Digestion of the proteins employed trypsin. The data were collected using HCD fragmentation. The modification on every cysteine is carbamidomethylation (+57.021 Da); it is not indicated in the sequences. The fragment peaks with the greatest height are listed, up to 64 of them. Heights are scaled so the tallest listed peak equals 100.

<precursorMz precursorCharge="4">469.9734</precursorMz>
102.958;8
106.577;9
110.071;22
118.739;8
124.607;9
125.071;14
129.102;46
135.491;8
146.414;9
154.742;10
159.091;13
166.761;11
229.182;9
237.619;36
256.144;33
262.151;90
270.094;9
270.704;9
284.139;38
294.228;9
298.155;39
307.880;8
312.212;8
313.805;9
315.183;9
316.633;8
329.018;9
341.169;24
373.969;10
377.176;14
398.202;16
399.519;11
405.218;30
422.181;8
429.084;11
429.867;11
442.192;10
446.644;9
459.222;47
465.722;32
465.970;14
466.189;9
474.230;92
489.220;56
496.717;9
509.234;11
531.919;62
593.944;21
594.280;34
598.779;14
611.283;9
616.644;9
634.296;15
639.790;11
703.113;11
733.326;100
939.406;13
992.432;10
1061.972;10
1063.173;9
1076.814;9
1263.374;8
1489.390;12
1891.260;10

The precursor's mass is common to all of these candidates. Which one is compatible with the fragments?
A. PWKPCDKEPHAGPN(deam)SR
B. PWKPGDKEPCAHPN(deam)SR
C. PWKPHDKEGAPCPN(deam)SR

Option B. Matched b and y fragment ions: 9 for A, 16 for B and 9 for C.

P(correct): 99%
What each peak is:
- y13^2+, 733.326
- y4, 474.230
- y2, 262.151
- y14^3+, 531.919
- y13^3+, 489.220
- b2, 284.139
- y4^2+, 237.619
- y15^3+ isotope, 594.280
- a2, 256.144
- precursor-NH3^4+, 465.722
- b7^2+, 405.218
- b6^2+, 341.169
- imm H, 110.071
- y15^3+, 593.944
- int(KPGD), 398.202
- precursor-NH3^4+ isotope, 465.970
- y10^2+, 598.779
- y3, 377.176
- imm W, 159.091
- y8, 939.406
- y10^3+, 399.519
- int(WK), 315.183
- y5, 611.283
- int(PCAH), 466.189
- y8^3+, 313.805